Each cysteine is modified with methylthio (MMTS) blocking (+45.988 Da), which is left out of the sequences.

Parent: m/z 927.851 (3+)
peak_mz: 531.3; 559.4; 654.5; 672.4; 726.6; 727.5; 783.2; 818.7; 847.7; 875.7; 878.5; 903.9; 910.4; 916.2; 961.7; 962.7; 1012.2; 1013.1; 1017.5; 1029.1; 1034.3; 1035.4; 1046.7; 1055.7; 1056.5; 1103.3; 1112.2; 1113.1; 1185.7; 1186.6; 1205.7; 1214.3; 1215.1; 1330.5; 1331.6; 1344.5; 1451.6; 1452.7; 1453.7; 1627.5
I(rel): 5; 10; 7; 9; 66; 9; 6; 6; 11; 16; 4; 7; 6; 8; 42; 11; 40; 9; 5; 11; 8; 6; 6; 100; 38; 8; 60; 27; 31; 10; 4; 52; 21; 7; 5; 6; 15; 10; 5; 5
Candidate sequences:
- LGALGFLSTGDNAIPANLGLKDQALAIK - 90%
Modified residues: none
Chemical formula: C125H209N33O38
Theoretical neutral mass: 2780.5436 Da
Matched intensity: 70%
Explained peaks: y14 (1451.6), y14²⁺ (726.6), y15²⁺ (783.2), y16²⁺ (818.7), y17²⁺ (875.7), y19²⁺ (961.7), y20²⁺ (1012.2), y21²⁺ (1055.7), y22²⁺ (1112.2), y23²⁺ (1185.7), y24²⁺ (1214.3), y25³⁺ (847.7), b6 (559.4), b7 (672.4), b14 (1330.5), y22-H2O²⁺ (1103.3), a6 (531.3), b14+i (1331.6), y14+i (1452.7)

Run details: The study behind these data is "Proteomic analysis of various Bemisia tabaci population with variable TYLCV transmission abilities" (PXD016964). Organism(s): Bemisia tabaci. Whole-body proteomes of nine laboratory-reared whitefly populations from two cryptic species (MEAM1 and MED) differing in their ability to transmit Tomato yellow leaf curl virus were compared. The aim was to find insect and bacterial symbiont proteins associated with efficient virus transmission, with three biological and three technical replicates per population. Conditions of this sample: material: whole adult insects; medium: cotton seedlings. Proteins were digested with trypsin. Which instrument? LTQ Orbitrap Velos. The fragment scans are low resolution (about ±0.5 m/z).